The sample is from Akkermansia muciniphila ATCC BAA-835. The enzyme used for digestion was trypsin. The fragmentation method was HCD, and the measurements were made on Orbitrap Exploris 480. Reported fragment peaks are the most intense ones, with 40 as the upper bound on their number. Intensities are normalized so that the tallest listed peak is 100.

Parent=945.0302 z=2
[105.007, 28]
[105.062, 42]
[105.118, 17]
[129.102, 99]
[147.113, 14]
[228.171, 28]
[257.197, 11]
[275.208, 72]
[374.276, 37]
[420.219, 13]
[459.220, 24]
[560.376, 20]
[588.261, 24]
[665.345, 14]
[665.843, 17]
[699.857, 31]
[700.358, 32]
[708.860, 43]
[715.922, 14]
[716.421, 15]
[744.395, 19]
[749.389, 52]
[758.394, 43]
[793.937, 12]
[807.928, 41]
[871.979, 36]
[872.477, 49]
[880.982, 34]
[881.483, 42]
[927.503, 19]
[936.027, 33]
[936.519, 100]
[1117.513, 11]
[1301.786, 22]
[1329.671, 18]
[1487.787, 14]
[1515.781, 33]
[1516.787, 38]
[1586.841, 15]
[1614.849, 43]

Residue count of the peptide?
16 residues long.

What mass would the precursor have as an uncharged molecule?
With 1.00728 as the proton mass, (m/z − 1.00728) × 2 = 1888.046 Da.

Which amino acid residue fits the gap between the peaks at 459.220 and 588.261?
Peak-to-peak difference 129.041; matches glutamate (E), residue mass 129.043.

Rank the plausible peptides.
NTKDEPRFELVSVVKK (0.99)

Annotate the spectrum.
129.10,y1-H2O
147.11,y1
228.17,int(VK)
257.20,y2-H2O
275.21,y2
374.28,y3
459.22,b4
560.38,y5
588.26,b5
665.35,b11^2
665.84,b11^2 iso1
699.86,b12-H2O^2
700.36,b12-H2O^2 iso1
708.86,b12^2
715.92,y12^2
716.42,y12^2 iso1
749.39,b13-H2O^2
758.39,b13^2
807.93,b14^2
871.98,b15^2
872.48,b15^2 iso1
936.03,prec-H2O^2
936.52,prec-NH3^2
1301.79,y11
1329.67,b11
1487.79,a13
1515.78,b13
1516.79,b13 iso1
1614.85,b14

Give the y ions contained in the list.
y1, y2, y3, y5, y11 and y12.

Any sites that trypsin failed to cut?
The missed-cleavage count is 3, with no cut after K3, R7 and K15.

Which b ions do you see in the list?
b4, b5, b11, b12, b13, b14 and b15.